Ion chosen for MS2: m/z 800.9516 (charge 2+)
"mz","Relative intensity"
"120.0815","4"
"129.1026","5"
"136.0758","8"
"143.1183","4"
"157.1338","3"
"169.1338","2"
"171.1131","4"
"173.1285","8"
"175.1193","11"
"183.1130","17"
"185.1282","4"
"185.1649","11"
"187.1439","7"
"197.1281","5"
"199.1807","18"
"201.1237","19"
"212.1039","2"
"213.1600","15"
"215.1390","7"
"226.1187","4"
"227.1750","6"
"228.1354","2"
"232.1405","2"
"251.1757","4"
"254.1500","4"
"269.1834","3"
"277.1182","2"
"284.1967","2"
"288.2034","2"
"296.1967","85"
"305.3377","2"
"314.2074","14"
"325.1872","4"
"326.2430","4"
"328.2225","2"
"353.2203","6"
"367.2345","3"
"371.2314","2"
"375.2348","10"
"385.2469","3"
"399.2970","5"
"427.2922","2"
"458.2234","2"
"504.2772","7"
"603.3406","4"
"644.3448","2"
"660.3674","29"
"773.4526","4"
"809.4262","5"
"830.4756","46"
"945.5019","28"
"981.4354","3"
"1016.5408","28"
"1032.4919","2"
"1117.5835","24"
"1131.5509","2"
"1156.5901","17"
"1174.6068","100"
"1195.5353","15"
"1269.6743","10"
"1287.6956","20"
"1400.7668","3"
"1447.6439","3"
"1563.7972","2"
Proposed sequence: VTIIGTADGLGVESLR [very high]
Calculated monoisotopic mass: 1599.8832 Da | Precursor error: +3.4 ppm | Explained intensity: 82% | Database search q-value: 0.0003 | Observed mass: 1599.889 Da | Cleavage: one end was not made by the enzyme | Stretches of unproven order: V1-T2
Matched peaks: {"internal IG-CO": 143.1183, "internal IG": 171.1131, "a2": 173.1285, "y1": 175.1193, "b2-H2O": 183.1130, "internal TI-CO": 187.1439, "internal TI-H2O": 197.1281, "internal II-CO": 199.1807, "b2": 201.1237, "internal TI": 215.1390, "internal II": 227.1750, "internal GLG": 228.1354, "internal IIG": 284.1967, "y2": 288.2034, "b3-H2O": 296.1967, "b3": 314.2074, "internal TII": 328.2225, "y3": 375.2348, "internal TIIG": 385.2469, "a4": 399.2970, "b4": 427.2922, "y4": 504.2772, "y5": 603.3406, "y13(2+)": 644.3448, "y6": 660.3674, "y7": 773.4526, "y8": 830.4756, "y9": 945.5019, "y10": 1016.5408, "y11": 1117.5835, "y12-H2O": 1156.5901, "y12": 1174.6068, "y13-H2O": 1269.6743, "y13": 1287.6956, "y14": 1400.7668}

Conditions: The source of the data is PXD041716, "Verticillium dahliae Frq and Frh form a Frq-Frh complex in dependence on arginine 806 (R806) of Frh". The analysed material came from Verticillium dahliae JR2. Experimental condition: strain: JR2; material: mycelium; medium: simulated xylem medium; time: 2 days; extract: GFP pull-down eluate. Digestion of the proteins employed trypsin. These spectra were measured on Q Exactive HF. The software merged each recognised isotope cluster into one peak at charge 1.